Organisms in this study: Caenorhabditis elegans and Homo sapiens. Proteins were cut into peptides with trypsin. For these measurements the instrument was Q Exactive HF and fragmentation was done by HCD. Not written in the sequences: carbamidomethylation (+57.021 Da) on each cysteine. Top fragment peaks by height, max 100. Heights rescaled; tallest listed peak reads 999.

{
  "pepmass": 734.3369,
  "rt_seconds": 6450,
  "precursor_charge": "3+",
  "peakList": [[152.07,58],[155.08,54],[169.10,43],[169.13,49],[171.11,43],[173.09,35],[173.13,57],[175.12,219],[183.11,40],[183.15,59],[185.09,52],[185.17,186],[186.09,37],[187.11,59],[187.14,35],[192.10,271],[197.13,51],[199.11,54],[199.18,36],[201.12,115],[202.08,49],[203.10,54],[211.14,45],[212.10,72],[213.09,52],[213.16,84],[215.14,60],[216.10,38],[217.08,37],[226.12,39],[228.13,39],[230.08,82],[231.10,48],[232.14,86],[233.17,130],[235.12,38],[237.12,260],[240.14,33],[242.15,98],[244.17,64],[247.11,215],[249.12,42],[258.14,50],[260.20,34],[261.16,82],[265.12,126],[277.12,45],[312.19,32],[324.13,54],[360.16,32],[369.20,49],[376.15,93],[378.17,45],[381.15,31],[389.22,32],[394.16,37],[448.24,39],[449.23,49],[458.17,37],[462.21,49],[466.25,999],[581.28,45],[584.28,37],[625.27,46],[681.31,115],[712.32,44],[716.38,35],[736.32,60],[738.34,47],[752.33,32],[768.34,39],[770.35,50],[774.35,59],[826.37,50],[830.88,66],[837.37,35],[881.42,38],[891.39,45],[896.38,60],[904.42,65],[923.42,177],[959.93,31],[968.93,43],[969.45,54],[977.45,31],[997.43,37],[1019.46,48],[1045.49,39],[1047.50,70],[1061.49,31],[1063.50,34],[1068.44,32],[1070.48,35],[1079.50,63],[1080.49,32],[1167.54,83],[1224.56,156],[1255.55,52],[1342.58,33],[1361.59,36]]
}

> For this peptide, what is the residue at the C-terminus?
Arginine, written R.

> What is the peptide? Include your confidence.
YTEFLGEHGPFPNMDPHGR
Probability correct: 0.99
Other contenders: -

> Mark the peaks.
* 175.12 = y1
* 232.14 = y2
* 369.20 = y3
* 466.25 = y4
* 581.28 = y5
* 712.32 = y6
* 826.37 = y7
* 923.42 = y8
* 462.21 = y8++
* 1070.48 = y9
* 1167.54 = y10
* 584.28 = y10++
* 1224.56 = y11
* 681.31 = y12++
* 774.35 = y14++
* 830.88 = y15++
* 904.42 = y16++
* 968.93 = y17++
* 1019.46 = y18++
* 265.12 = b2
* 394.16 = b3
* 977.45 = b8
* 449.23 = y4-NH3
* 959.93 = y17-H2O++
* 247.11 = b2-H2O
* 376.15 = b3-H2O
* 237.12 = a2
* 155.08 = internal-GP
* 171.11 = internal-LG
* 185.09 = internal-DP-CO
* 203.10 = internal-TE-CO
* 212.10 = internal-PN
* 213.09 = internal-DP
* 231.10 = internal-TE
* 233.17 = internal-FL-CO
* 235.12 = internal-PH
* 249.12 = internal-EF-CO
* 261.16 = internal-FL
* 277.12 = internal-EF
* 324.13 = internal-GEH
* 360.16 = internal-TEF-H2O
* 378.17 = internal-TEF
* 381.15 = internal-GEHG
* 458.17 = internal-PNMD

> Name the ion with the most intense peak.
What appears at m/z 466.25 is y4, namely the last 4 residues (PHGR), charge 1+.

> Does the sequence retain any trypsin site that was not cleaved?
None present.

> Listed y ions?
y1, y2, y3, y4, y5, y6, y7, y8, y9, y10, y11, y12, y14, y15, y16, y17 and y18.